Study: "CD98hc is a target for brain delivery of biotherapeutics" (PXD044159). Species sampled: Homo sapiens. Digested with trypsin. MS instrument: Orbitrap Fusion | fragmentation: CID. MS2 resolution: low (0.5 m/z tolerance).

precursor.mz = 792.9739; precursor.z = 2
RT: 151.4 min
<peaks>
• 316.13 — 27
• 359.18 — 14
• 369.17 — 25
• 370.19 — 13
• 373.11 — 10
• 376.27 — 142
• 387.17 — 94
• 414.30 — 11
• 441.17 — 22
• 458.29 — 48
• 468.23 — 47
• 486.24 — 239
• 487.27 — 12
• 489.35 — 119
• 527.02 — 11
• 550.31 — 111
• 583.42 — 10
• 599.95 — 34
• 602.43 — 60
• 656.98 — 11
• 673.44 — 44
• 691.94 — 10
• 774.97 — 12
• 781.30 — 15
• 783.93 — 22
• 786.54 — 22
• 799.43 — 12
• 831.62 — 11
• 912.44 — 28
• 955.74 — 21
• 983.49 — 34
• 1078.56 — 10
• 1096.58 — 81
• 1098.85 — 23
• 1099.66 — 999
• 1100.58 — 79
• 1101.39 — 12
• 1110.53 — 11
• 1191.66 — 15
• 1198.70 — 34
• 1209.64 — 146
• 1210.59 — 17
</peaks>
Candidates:
- SDLAVPSELALLK(tmt), firm, 99%
Formula: C69[13C]4H126N15[15N]O22 | Calculated monoisotopic mass: 1583.9337 Da | Share of listed intensity explained: 90% | Backbone bonds with an ion: 8 of 12 | Organism: Homo sapiens
Interpreted peaks:
| m/z | ion |
|---|---|
| 316.13 | b3 |
| 369.17 | b4-H2O |
| 376.27 | y1 |
| 387.17 | b4 |
| 468.23 | b5-H2O |
| 486.24 | b5 |
| 487.27 | b5 13C |
| 489.35 | y2 |
| 550.31 | y8²⁺ |
| 599.95 | y9²⁺ |
| 602.43 | y3 |
| 673.44 | y4 |
| 783.93 | precursor-H2O²⁺ |
| 786.54 | y5 |
| 912.44 | b9 |
| 983.49 | b10 |
| 1078.56 | b11-H2O |
| 1096.58 | b11 |
| 1099.66 | y8 |
| 1100.58 | y8 13C |
| 1191.66 | b12-H2O |
| 1198.70 | y9 |
| 1209.64 | b12 |
| 1210.59 | b12 13C |